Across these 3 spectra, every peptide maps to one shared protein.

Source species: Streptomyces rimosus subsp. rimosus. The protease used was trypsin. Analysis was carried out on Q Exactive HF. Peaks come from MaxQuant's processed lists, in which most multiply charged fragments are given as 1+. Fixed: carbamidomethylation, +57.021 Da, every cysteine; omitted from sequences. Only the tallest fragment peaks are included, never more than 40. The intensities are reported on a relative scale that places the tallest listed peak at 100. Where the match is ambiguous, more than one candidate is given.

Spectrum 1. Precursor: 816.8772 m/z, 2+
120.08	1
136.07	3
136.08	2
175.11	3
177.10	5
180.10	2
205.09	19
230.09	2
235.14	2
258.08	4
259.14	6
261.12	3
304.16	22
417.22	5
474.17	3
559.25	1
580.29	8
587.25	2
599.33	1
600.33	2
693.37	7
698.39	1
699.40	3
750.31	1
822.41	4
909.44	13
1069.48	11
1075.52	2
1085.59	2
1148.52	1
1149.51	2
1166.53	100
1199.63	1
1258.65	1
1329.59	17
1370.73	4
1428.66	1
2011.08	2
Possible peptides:
* GFVYPCSEIYGGQR, 0.99
What each peak is:
120.08	1	?
136.07	3	?
136.08	2	?
175.11	3	?
177.10	5	?
180.10	2	?
205.09	19	?
230.09	2	?
235.14	2	?
258.08	4	?
259.14	6	?
261.12	3	?
304.16	22	?
417.22	5	y4
474.17	3	int(PCSE)
559.25	1	?
580.29	8	y5
587.25	2	int(PCSEI)
599.33	1	?
600.33	2	?
693.37	7	y6
698.39	1	?
699.40	3	?
750.31	1	?
822.41	4	y7
909.44	13	y8
1069.48	11	y9
1075.52	2	?
1085.59	2	?
1148.52	1	y10-H2O
1149.51	2	y10-NH3
1166.53	100	y10
1199.63	1	?
1258.65	1	?
1329.59	17	y11
1370.73	4	?
1428.66	1	y12
2011.08	2	?

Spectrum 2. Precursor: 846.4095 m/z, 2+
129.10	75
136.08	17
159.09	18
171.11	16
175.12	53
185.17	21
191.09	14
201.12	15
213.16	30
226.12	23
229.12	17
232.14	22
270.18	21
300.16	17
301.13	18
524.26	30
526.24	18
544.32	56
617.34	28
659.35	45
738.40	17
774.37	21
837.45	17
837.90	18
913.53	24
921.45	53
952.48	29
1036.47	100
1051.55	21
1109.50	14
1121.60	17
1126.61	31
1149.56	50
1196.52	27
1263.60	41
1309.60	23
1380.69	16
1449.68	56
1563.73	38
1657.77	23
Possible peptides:
* KNWNIDFDDAGAIGR, 0.99
What each peak is:
129.10	75	?
136.08	17	?
159.09	18	Imm-W
171.11	16	int(IG)
175.12	53	y1
185.17	21	?
191.09	14	?
201.12	15	int(ID-CO)
213.16	30	?
226.12	23	b2-NH3
229.12	17	int(ID)
232.14	22	y2
270.18	21	?
300.16	17	?
301.13	18	int(NW)
524.26	30	?
526.24	18	b4-NH3
544.32	56	y6
617.34	28	?
659.35	45	y7
738.40	17	?
774.37	21	y8
837.45	17	?
837.90	18	prec-NH3²⁺
913.53	24	?
921.45	53	y9
952.48	29	?
1036.47	100	y10
1051.55	21	?
1109.50	14	?
1121.60	17	?
1126.61	31	?
1149.56	50	y11
1196.52	27	?
1263.60	41	y12
1309.60	23	?
1380.69	16	?
1449.68	56	y13
1563.73	38	y14
1657.77	23	?

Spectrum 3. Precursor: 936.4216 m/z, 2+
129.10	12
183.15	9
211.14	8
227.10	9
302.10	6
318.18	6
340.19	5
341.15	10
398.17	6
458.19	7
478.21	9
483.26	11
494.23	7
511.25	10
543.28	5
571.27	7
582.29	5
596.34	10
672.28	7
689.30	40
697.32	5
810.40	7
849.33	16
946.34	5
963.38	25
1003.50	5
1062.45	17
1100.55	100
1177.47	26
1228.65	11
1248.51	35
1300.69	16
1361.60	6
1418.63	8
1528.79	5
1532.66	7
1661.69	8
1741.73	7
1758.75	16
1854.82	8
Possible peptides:
* LPENGLADVNCPNCGNK, 0.99
What each peak is:
129.10	12	y1-H2O
183.15	9	a2
211.14	8	b2
227.10	9	int(PE)
302.10	6	?
318.18	6	y3
340.19	5	b3
341.15	10	int(PEN)
398.17	6	int(PENG)
458.19	7	?
478.21	9	y4
483.26	11	a5
494.23	7	b5-NH3
511.25	10	b5
543.28	5	?
571.27	7	?
582.29	5	int(PENGLA)
596.34	10	?
672.28	7	y6-NH3
689.30	40	y6
697.32	5	?
810.40	7	b8
849.33	16	y7
946.34	5	y8-NH3
963.38	25	y8
1003.50	5	?
1062.45	17	y9
1100.55	100	?
1177.47	26	y10
1228.65	11	?
1248.51	35	y11
1300.69	16	?
1361.60	6	y12
1418.63	8	y13
1528.79	5	?
1532.66	7	y14
1661.69	8	y15
1741.73	7	y16-NH3
1758.75	16	y16
1854.82	8	?

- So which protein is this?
  Glycine--tRNA ligase (glyQS, A0ABY3Z8X4).

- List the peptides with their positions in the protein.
  GFVYPCSEIYGGQR (17-30), LPENGLADVNCPNCGNK (114-130), KNWNIDFDDAGAIGR (391-405).

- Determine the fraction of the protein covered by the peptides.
  Residue count: 46 covered of 460 total (10%).